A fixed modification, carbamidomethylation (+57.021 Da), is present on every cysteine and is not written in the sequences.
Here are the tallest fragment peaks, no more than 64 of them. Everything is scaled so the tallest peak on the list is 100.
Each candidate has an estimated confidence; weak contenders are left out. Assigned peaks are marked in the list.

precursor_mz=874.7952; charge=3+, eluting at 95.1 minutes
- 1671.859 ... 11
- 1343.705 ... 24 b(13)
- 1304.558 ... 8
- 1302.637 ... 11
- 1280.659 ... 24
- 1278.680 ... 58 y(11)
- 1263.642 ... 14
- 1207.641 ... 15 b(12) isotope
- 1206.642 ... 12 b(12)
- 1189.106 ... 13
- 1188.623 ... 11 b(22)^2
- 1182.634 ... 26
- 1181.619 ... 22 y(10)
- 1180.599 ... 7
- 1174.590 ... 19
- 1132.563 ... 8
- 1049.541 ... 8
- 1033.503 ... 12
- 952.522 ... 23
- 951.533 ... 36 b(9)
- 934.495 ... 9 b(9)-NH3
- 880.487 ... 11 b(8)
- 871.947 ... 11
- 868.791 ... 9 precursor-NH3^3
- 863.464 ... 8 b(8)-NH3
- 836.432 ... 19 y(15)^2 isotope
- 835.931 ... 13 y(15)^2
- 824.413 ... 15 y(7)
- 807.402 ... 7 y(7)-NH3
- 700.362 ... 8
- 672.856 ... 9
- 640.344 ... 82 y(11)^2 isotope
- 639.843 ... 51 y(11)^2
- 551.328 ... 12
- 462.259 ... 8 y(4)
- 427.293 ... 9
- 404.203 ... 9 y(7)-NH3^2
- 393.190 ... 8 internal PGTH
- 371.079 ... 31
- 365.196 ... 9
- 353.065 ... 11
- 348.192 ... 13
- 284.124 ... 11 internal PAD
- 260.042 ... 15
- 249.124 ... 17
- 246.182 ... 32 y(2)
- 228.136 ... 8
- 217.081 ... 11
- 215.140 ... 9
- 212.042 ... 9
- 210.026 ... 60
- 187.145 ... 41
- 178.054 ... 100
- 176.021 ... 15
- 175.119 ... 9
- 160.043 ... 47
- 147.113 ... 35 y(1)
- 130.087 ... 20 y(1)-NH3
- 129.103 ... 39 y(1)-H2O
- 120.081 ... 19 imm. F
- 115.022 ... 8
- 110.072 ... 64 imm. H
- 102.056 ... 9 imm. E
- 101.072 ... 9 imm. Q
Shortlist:
1) KPADLQNLAPGTHPPFITFNSEVK at M+1 - 0.30
Neutral mass: 2621.364 Da (M+1 peak)

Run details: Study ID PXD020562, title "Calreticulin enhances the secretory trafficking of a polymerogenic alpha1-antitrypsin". The sample derives from Homo sapiens. Sample conditions: strain: Huh7.5; material: hepatoma cells; treatment: transfected with eYFP-ATZ; extract: GFP-Trap pull-down of eYFP-ATZ. Digest: trypsin. Acquired with HCD fragmentation.